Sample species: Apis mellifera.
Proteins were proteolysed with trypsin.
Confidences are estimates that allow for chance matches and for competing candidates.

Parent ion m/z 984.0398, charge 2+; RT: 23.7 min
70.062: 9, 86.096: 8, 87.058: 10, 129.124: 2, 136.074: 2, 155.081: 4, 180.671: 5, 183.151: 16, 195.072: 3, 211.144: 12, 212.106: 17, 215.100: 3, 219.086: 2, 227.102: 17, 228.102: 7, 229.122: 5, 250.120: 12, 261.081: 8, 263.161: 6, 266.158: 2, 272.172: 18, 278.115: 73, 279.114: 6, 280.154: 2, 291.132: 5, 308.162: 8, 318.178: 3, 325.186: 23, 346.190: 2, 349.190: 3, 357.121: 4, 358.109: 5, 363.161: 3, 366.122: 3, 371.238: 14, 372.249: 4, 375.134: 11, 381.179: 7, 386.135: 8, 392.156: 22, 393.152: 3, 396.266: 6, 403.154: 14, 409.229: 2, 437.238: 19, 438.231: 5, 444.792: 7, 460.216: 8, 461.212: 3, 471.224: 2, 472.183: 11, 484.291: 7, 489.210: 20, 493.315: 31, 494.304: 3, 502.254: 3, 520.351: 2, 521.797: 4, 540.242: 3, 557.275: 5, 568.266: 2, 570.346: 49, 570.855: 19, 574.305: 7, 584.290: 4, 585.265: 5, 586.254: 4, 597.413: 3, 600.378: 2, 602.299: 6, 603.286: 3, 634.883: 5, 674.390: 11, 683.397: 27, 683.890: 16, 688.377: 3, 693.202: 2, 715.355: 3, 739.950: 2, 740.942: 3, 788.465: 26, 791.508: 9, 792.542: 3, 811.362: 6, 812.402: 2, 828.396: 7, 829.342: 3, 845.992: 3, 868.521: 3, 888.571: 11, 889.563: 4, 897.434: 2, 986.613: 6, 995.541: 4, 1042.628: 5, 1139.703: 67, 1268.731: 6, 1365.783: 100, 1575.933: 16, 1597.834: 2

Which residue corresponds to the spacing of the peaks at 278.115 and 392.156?
Difference 114.041, in line with asparagine (N) (residue mass 114.043).

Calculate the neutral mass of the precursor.
Computed: 1966.065 Da. Method: (m/z − 1.00728) × 2.

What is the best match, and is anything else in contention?
NYNPLPEPGPPPPIIVPR (99%)

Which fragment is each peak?
ion	m/z
y2	272.172
y3	371.238
y5	597.413
y7	791.508
y8	888.571
y9++	493.315
y10	1042.628
y11	1139.703
y11++	570.346
y12	1268.731
y12++	634.883
y13	1365.783
y13++	683.397
y14++	739.950
y15	1575.933
y15++	788.465
b2	278.115
b3	392.156
b4	489.210
b5	602.299
b7	828.396
y13-H2O++	674.390
b2-NH3	261.081
b3-NH3	375.134
b4-NH3	472.183
b5-H2O	584.290
b5-NH3	585.265
b7-NH3	811.362
a1	87.058
a2	250.120
a4	461.212
a5	574.305
internal PG	155.081
internal PL-CO	183.151
internal PL	211.144
internal NP	212.106
internal PE	227.102
internal NPL	325.186
internal PGPP	349.190
internal PEPG	381.179
internal PLPE	437.238
internal PPIIV	520.351
immonium P	70.062
immonium L/I	86.096
immonium Y	136.074
internal PE isotope	228.102
b2 isotope	279.114
y11++ isotope	570.855
y13++ isotope	683.890
y8 isotope	889.563